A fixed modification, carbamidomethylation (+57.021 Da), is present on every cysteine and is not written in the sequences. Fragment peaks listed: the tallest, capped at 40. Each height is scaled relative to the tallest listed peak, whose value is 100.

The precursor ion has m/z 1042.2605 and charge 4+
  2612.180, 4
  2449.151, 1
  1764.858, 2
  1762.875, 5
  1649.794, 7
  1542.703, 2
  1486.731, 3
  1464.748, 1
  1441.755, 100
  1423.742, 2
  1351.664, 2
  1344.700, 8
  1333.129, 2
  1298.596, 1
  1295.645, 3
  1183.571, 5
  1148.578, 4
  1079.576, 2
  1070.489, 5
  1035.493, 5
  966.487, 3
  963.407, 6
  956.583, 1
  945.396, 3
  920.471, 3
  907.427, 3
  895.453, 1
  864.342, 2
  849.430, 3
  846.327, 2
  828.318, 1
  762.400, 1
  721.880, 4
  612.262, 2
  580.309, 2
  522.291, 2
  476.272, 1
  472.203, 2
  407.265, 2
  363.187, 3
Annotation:
y3	363.187
y4	476.272
y7	762.400
y8	849.430
y9	920.471
y10	1035.493
y11	1148.578
y13	1344.700
y14	1441.755
b4	472.203
b8	864.342
b9	963.407
b15	1542.703
b23	2449.151
b24	2612.180
y14-H2O	1423.742
b6-H2O	612.262
b8-H2O	846.327
b9-H2O	945.396
IPPV internal	407.265
PPVLD internal	522.291
PNSPAI internal	580.309
Best hit: DVQESASM[+15.9949]VPNSPAIPSHIQTENYIPPVLDASSQAITDK
Certainty: 90%
Modifications: oxidation on M8
Elemental formula: C179H285N47O65S
Theoretical neutral mass: 4165.0161 Da
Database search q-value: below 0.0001
From protein: Uncharacterized protein (SMACR_04373, A0A8S8ZHL8)
Protein positions: 126-164
Taxon: Sordaria macrospora
Precursor neutral mass: 4165.013 Da

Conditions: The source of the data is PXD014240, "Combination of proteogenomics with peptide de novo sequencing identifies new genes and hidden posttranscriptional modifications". Organism: Sordaria macrospora. The sample: strain: R19027 (wild type); genotype: wild type; genome: PRJNA391581; material: mycelium; time: 7 days; medium: BMM liquid medium; method: trypsin digestion, pH 8. Proteolysis was carried out with trypsin.